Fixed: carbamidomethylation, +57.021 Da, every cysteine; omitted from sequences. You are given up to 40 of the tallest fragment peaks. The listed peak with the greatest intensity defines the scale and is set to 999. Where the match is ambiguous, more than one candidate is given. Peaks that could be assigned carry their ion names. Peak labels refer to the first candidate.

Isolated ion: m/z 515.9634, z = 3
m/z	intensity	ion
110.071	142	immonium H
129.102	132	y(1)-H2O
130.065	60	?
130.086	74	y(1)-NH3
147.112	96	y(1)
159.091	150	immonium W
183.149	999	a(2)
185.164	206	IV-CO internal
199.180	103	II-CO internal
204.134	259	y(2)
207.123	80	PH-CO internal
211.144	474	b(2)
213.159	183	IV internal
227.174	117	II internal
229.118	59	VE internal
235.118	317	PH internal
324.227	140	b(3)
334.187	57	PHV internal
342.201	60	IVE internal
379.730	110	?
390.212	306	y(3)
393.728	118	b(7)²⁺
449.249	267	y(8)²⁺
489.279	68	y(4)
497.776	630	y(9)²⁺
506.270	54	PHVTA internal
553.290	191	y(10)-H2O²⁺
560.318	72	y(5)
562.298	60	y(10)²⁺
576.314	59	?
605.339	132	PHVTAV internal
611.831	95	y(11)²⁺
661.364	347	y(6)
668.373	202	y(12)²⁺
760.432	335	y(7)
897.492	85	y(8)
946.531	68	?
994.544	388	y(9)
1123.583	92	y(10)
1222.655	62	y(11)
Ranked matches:
1. PIIVEPHVTAVWGK, 0.99
Modified residues: none
Chemical formula: C74H116N18O18
Theoretical neutral mass: 1544.8715 Da
Explained intensity: 96%
Cleavages seen: 12 of 13
From protein: Nectin-3 (NECTIN3, Q9NQS3)
Order not shown by the fragments: P1-I2

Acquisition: The sample was obtained from Homo sapiens. Spectra were acquired by HCD fragmentation.